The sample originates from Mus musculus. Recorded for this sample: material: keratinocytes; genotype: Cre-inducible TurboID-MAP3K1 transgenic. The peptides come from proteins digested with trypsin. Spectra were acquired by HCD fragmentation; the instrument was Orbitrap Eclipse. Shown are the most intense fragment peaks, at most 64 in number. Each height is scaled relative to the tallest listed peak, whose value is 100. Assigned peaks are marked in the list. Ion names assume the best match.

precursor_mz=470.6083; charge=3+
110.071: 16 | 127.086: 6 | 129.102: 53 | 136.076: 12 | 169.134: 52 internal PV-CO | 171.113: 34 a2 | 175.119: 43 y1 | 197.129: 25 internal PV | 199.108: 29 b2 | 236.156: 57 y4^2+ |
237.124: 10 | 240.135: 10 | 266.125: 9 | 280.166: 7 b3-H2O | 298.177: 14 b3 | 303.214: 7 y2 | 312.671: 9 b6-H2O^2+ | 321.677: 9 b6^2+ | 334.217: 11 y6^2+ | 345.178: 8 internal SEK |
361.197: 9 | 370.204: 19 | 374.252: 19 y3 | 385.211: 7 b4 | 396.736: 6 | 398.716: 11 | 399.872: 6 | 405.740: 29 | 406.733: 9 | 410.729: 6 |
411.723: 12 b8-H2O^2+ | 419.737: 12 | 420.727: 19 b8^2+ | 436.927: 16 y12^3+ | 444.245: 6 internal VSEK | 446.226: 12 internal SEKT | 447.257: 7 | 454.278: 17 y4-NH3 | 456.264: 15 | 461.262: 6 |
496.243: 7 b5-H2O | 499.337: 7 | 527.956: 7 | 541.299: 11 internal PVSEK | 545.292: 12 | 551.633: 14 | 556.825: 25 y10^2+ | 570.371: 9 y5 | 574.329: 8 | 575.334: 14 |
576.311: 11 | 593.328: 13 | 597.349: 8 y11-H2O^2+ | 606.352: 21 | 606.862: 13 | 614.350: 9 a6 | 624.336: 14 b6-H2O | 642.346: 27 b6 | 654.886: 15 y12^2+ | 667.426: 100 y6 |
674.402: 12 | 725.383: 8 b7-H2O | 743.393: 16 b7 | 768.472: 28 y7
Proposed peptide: TPVSEKTPVPAKR, secure, 99%
Modifications: none; Monoisotopic mass: 1408.8038 Da; Error: -0.5 ppm; Cleavages seen: 11 of 12; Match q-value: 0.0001; Observed mass: 1408.803 Da; Stretches of unproven order: E5-K6